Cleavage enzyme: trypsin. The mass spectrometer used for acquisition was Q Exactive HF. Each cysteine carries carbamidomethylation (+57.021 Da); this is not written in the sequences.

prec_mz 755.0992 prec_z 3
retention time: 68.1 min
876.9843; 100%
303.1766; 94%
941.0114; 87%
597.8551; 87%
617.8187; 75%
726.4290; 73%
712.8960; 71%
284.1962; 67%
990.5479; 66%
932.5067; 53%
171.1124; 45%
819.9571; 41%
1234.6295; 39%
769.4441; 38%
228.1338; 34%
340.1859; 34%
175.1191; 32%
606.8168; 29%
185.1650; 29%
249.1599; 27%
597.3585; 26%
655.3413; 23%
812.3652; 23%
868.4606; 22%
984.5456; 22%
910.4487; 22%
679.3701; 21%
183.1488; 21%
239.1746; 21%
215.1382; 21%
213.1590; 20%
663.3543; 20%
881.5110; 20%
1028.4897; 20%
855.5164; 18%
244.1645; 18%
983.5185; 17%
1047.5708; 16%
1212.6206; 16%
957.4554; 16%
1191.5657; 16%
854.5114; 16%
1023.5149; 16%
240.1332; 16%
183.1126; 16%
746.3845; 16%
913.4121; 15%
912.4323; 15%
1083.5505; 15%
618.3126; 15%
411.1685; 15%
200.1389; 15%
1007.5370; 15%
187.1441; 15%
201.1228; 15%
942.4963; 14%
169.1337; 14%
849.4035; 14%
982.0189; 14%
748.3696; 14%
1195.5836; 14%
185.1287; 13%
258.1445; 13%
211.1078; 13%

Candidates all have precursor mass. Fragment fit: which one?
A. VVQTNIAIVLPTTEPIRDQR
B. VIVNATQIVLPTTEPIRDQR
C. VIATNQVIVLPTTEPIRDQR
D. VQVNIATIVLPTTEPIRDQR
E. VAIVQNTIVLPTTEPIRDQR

E
Matching b and y ions: 7 for A, 8 for B, 10 for C, 9 for D and 13 for E.

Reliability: firm, 99%
Identified fragments: 175.1191 y1, 303.1766 y2, 1212.6206 y10, 606.8168 y10^2, 663.3543 y11^2, 712.8960 y12^2, 769.4441 y13^2, 819.9571 y14^2, 876.9843 y15^2, 941.0114 y16^2, 990.5479 y17^2, 171.1124 b2, 284.1962 b3, 1195.5836 y10-NH3, 868.4606 y15-NH3^2, 932.5067 y16-NH3^2, 982.0189 y17-NH3^2, 185.1287 int AI, 185.1650 int IV-CO, 187.1441 int TI-CO, 200.1389 int VQ-CO, 213.1590 int IV, 215.1382 int TI, 228.1338 int VQ, 340.1859 int EPI